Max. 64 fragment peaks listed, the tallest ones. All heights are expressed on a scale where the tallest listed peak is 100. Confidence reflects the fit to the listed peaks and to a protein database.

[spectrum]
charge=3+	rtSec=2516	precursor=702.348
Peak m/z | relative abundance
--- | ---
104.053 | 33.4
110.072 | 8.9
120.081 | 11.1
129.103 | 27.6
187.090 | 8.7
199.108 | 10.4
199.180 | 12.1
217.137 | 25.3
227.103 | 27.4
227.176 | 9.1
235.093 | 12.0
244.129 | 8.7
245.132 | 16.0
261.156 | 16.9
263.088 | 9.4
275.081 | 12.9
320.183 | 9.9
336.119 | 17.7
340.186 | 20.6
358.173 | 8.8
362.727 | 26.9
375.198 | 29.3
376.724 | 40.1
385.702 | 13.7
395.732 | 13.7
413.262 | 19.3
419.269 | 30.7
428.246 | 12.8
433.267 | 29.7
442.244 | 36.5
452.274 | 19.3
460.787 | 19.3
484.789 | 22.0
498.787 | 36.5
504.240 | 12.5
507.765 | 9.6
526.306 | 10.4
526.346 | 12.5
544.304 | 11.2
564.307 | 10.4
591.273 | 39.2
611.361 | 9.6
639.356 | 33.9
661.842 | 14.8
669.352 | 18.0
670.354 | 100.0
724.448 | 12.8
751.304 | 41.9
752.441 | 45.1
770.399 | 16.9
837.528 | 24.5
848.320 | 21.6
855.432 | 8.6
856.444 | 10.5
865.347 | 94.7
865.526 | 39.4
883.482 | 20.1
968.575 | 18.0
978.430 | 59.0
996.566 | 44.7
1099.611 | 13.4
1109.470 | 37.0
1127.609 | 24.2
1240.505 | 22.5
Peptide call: RKQPELLMMLNC[Carbamidomethyl]SENNK, 99%
Mods: carbamidomethylation on C12 | Chemical formula: C86H149N27O28S3 | Theoretical neutral mass: 2104.0228 Da | Share of listed intensity explained: 69% | Cleavages seen: 12 of 16 | Source protein: Kinesin-like protein KIF11 (KIF11, P52732) | Position in protein: 953-969 | Neutral mass: 2104.022 Da
What each peak is:
M immonium 104.053
y1-H2O 129.103
internal-PE-CO 199.108
internal-LL-CO 199.180
internal-LM-CO 217.137
internal-PE 227.103
internal-LL 227.176
internal-MM-CO 235.093
y2-NH3 244.129
internal-LM 245.132
y2 261.156
internal-MM 263.088
internal-NC[Carbamidomethyl] 275.081
b5++ 320.183
internal-PEL 340.186
y3-NH3 358.173
y3 375.198
b6++ 376.724
b3 413.262
b7++ 433.267
b8++ 498.787
y4 504.240
b9++ 564.307
y5 591.273
a5 611.361
b5 639.356
b11-NH3++ 669.352
a6 724.448
y6 751.304
b6 752.441
a7 837.528
y7-NH3 848.320
y7 865.347
b7 865.526
a8 968.575
y8 978.430
b8 996.566
a9 1099.611
y9 1109.470
b9 1127.609
y10 1240.505

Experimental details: Species sampled: Homo sapiens. Conditions of this sample: strain: HEK293; material: cells; extract: total proteome; method: SILAC labelling; fraction: 12. Digestion of the proteins employed trypsin. Fragmentation method: HCD.